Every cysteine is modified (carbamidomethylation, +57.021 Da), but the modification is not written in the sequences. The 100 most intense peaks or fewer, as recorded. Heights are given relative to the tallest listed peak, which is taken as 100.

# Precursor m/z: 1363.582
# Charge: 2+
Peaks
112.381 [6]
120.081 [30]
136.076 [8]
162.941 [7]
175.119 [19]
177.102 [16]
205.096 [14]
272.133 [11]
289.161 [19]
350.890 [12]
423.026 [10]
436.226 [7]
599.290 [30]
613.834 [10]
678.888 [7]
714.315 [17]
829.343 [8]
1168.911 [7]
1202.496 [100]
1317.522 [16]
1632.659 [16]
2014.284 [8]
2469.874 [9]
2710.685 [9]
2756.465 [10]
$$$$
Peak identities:
mz,ion
120.081,imm(F)
136.076,imm(Y)
175.119,y1
177.102,a2
205.096,b2
272.133,y2-NH3
289.161,y2
436.226,y3
599.290,y4
714.315,y5
829.343,y6
1202.496,y9
1317.522,y10
1632.659,y13
Candidate sequences:
1) GFGQTNNNFNPAFDPFEDDYFNR	very likely
Bond coverage: 10 of 22
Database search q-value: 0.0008
Observed mass: 2725.149 Da
Stretches of unproven order: G1-F2, G3-N10, P11-F13, P15-E17

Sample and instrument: Enzyme used for proteolysis: trypsin. The instrument used was Q Exactive. Peaks come from MaxQuant's processed lists, in which most multiply charged fragments are given as 1+.